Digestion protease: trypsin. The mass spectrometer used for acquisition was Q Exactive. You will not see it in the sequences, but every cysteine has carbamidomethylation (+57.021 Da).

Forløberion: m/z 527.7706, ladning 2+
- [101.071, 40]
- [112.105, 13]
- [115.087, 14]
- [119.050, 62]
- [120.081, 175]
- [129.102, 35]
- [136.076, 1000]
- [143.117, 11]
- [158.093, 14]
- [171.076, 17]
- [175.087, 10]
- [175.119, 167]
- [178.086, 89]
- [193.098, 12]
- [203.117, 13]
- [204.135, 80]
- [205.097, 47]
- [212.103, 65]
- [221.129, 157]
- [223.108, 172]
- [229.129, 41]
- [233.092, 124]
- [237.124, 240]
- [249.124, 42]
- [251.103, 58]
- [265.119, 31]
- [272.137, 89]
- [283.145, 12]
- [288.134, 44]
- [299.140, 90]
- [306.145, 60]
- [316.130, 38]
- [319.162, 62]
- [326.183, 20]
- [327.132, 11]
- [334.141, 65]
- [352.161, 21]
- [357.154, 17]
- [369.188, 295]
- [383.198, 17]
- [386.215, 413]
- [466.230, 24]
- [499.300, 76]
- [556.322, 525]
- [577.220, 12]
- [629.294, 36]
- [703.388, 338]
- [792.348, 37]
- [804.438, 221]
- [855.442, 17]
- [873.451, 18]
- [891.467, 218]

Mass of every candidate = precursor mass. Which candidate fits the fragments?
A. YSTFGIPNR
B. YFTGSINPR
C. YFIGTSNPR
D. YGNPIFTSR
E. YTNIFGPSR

A fits best.

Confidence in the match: firm, 99%
Fragment annotation: immonium Y 136.076, y_5 556.322, y_3 386.215, y_6 703.388, y_3-NH3 369.188, y_7 804.438, y_8 891.467, immonium F 120.081, a_2 223.108, y_1 175.119, int. TF-CO 221.129, b_2-H2O 233.092, y_2-NH3 272.137, y_4 499.300, int. PN 212.103, b_3-H2O 334.141, int. TFG 306.145, b_2 251.103, int. FG 205.097, int. TFG-H2O 288.134, int. TF 249.124, y_8-H2O 873.451, y_1-NH3 158.093